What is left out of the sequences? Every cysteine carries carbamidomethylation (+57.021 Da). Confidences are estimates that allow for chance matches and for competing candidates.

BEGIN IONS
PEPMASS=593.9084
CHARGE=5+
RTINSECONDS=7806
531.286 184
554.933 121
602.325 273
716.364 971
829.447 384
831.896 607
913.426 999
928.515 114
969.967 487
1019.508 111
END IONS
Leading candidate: GKHKPEYTPHVDTGDYIVVINAEQVR
How sure: strong, 90%
Also possible: none in contention
Theoretical neutral mass: 2964.5094 Da; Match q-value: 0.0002; Protein: Large ribosomal subunit protein uL13 (rplM, Q88N97); Location: 38-63; Protein's organism: Pseudomonas putida; Residues whose order the peaks leave open: G1-D15, E23-R26
Ions assigned:
y4	531.286
b15+++	554.933
y5	602.325
y6	716.364
y7	829.447
b15++	831.896
b16++	913.426
y8	928.515
b17++	969.967
b18++	1019.508

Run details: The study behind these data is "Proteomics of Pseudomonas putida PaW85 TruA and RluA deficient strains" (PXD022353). This sample is of Pseudomonas putida KT2440 origin. Experimental condition: strain: PaW85 (KT2440 isogenic); material: whole cells; genotype: rluA deletion; medium: M9 glucose + casamino acids; time: mid-log phase. The protease here was trypsin. Measured on LTQ Orbitrap XL.